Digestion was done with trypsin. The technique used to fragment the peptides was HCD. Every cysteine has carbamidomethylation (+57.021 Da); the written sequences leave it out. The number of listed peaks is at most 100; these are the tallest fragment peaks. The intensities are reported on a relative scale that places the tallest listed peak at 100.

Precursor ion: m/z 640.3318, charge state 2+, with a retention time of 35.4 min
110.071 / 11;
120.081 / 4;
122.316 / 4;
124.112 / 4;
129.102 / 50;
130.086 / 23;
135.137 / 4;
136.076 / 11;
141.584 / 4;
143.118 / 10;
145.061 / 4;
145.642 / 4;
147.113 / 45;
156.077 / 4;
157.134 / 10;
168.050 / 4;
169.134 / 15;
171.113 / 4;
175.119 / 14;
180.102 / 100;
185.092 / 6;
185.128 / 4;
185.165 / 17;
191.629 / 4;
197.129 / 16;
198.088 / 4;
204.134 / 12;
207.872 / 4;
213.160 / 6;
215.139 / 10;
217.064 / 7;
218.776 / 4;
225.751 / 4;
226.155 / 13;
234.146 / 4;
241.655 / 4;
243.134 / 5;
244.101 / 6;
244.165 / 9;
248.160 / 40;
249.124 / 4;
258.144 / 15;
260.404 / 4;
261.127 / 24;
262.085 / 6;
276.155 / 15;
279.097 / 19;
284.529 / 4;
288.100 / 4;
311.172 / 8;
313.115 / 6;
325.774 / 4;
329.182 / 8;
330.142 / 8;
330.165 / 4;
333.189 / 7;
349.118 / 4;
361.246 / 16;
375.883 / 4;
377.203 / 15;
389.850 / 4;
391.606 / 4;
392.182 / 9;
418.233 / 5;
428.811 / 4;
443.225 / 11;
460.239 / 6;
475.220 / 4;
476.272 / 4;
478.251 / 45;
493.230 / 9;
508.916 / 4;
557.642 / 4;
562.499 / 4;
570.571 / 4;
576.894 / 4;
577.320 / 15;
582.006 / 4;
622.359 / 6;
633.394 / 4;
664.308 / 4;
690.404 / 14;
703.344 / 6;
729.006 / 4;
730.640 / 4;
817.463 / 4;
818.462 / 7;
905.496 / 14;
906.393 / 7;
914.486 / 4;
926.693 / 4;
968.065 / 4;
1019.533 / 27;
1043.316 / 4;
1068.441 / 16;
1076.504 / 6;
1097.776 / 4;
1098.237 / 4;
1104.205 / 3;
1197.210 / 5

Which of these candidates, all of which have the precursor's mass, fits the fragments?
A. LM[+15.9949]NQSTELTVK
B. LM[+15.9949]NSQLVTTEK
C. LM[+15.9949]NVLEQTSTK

Option B, LM[+15.9949]NSQLVTTEK. For the b and y ions, the match counts are 5 for A, 11 for B and 5 for C.

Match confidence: confident, 99%
Assigned peaks: 129.102 y1-H2O, 130.086 y1-NH3, 147.113 y1, 197.129 b2-CH4SO, 258.144 y2-H2O, 261.127 b2, 276.155 y2, 311.172 b3-CH4SO, 329.182 SQL internal, 330.142 NSQ internal, 349.118 M[+15.9949]NS internal, 377.203 y3, 443.225 NSQL internal, 460.239 y4-H2O, 478.251 y4, 577.320 y5, 690.404 y6, 703.344 b6, 818.462 y7, 905.496 y8, 1019.533 y9